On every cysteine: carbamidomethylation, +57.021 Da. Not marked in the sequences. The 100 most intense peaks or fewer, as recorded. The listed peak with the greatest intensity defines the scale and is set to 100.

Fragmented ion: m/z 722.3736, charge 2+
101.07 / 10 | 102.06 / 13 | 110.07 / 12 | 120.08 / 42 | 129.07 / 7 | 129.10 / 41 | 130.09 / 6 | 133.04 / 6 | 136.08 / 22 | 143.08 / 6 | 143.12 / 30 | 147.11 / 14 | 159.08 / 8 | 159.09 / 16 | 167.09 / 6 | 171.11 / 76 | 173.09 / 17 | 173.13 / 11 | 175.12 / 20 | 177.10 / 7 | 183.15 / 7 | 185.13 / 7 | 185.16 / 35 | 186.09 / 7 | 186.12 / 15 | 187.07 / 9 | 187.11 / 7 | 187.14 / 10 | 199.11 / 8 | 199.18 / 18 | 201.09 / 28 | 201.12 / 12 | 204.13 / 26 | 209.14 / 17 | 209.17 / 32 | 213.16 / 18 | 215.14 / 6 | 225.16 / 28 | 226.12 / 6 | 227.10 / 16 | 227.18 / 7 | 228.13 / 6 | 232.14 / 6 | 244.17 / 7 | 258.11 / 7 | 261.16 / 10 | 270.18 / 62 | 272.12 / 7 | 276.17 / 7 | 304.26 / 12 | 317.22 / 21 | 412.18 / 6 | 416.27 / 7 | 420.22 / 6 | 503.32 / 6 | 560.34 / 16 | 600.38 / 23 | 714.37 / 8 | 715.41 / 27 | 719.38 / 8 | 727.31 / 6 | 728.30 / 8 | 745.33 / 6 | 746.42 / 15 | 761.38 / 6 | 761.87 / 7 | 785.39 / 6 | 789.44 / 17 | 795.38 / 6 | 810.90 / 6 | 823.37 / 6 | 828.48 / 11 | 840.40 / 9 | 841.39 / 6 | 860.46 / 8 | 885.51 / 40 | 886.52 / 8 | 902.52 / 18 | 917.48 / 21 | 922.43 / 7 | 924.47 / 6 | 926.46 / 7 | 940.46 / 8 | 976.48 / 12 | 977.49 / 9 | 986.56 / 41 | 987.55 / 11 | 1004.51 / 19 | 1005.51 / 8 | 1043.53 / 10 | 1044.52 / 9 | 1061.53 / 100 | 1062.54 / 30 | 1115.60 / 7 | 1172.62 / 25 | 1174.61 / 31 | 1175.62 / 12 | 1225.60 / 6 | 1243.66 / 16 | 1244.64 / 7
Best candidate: AEAGETGLDALLQR
Probability: 0.99
Modified residues: none | Molecular formula: C60H102N18O23 | Error: -2.7 ppm | Backbone bonds with an ion: 8 of 13 | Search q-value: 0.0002 | Source protein: Uncharacterized protein (TGGT1_305510, S7VQK6) | Taxon: Toxoplasma gondii | Observed mass: 1442.733 Da | Stretches of unproven order: A1-E2, G7-L8, A10-Q13
Peak identities:
mz,ion
101.07,Imm-Q
102.06,Imm-E
173.09,a2
175.12,y1
201.09,b2
272.12,b3
600.38,y5
715.41,y6
885.51,y8
886.52,y8 isotope
986.56,y9
1115.60,y10
1172.62,y11
1243.66,y12
Apparently also in the isolation window: VAVIGSGNWGSVIGK/2 at m/z 722.40, with y1 147.11, b2 171.11, y2 204.13, b3 270.18, y3 317.22, y5 503.32, y6 560.34, y7 746.42, y8 860.46, y9 917.48, y10 1004.51, y11 1061.53, y12 1174.61

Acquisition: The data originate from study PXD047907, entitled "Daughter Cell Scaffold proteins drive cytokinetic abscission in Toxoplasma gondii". Source species: Toxoplasma gondii GT1. Recorded for this sample: material: tachyzoites. Digested with trypsin. These spectra were measured on Q Exactive.